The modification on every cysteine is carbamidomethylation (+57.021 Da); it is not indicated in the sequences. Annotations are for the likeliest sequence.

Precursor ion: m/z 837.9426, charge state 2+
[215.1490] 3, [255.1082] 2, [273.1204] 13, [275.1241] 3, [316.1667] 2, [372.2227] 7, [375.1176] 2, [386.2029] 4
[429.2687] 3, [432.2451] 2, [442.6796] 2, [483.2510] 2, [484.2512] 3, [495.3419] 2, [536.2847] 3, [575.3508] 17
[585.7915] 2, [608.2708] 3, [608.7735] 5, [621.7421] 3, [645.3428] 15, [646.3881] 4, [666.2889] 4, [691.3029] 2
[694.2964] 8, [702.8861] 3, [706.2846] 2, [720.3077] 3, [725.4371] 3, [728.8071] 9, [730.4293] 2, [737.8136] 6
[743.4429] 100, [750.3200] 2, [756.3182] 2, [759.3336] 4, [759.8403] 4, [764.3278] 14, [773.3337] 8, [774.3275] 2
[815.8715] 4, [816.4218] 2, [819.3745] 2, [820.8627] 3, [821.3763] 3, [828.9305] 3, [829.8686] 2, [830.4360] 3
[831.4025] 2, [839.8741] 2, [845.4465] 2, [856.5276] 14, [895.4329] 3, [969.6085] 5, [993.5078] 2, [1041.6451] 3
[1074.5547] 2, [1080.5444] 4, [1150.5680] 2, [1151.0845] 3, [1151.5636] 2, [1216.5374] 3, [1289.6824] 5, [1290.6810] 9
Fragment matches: 255.11 -> b_3-18, 273.12 -> b_3, 386.20 -> b_4, 483.25 -> b_5, 645.34 -> y_11(2+), 730.43 -> y_6, 828.93 -> prec-18(2+), 830.44 -> b_8, 845.45 -> y_7, 1289.68 -> y_11
Rank 1: NSALPISFDQILNSR, 0.90
PTMs: none; Formula: C73H119N21O24; Monoisotopic mass: 1673.8737 Da; Intensity explained: 14%; Bond coverage: 5 of 14; Order not fixed by the main ion series: N1-A3, I6-F8, Q10-R15
Likely interfering peptide: TLVFNHDSWDNGSAIIPAPAFLK (3+), giving 575.35 -> y_5, 646.39 -> y_6, 743.44 -> y_7, 856.53 -> y_8, 969.61 -> y_9

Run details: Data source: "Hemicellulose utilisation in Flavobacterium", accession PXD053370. This one is from Flavobacterium sp. F52. Experimental condition: strain: DSM2064 (UW101); material: whole cells; medium: minimal A medium with xyloglucan. The protease here was trypsin. MS instrument: Orbitrap Fusion.